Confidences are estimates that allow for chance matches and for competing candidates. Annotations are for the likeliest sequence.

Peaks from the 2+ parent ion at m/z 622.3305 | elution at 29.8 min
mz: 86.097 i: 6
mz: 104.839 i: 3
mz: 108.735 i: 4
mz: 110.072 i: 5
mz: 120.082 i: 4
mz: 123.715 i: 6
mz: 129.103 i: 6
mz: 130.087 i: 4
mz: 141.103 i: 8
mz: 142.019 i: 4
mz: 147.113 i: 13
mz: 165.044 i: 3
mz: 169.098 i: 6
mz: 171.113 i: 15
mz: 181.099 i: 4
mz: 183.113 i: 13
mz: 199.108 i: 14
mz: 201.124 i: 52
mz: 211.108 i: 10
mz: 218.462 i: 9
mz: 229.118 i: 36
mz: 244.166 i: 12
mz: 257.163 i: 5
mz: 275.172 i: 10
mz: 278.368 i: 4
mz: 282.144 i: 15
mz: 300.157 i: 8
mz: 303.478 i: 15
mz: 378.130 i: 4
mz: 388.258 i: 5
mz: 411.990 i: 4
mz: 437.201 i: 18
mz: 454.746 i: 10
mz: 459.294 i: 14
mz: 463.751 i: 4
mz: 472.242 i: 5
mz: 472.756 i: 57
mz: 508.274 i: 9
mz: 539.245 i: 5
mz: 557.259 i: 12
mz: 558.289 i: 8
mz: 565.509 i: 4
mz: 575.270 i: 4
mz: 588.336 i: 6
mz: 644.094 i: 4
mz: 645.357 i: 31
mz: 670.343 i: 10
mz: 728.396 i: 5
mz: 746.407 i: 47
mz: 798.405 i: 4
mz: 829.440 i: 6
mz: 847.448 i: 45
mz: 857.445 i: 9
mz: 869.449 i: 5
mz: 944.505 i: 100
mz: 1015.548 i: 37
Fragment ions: 147.11 (y1), 275.17 (y2), 388.26 (y3), 459.29 (y4), 588.34 (y5), 645.36 (y6), 746.41 (y7), 847.45 (y8), 944.51 (y9), 472.76 (y9++), 1015.55 (y10), 508.27 (y10++), 229.12 (b2), 300.16 (b3), 129.10 (y1-H2O), 130.09 (y1-NH3), 257.16 (y2-H2O), 728.40 (y7-H2O), 829.44 (y8-H2O), 463.75 (y9-H2O++), 211.11 (b2-H2O), 282.14 (b3-H2O), 201.12 (a2), 141.10 (internal-AP-CO), 169.10 (internal-AP), 171.11 (internal-VA), 181.10 (internal-PT-H2O), 199.11 (internal-PT), 557.26 (internal-PTTGEA), 86.10 (Imm-L/I)
Ranking:
  EVAPTTGEAIQK, 99%
Molecular formula: C53H90N14O20
Calculated monoisotopic mass: 1242.6456 Da
Error: +0.7 ppm
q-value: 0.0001
From protein: Charged multivesicular body protein 4 (shrb, Q8T0Q4)
Position in protein: 13-24
Precursor neutral mass: 1242.646 Da

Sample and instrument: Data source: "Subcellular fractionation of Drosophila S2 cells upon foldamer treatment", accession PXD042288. This one is from Drosophila melanogaster. Conditions of this sample: material: cultured cells; medium: Schneider's Drosophila medium; time: 48 h. Proteins were digested with trypsin. Spectra from Q Exactive HF, fragmentation method HCD.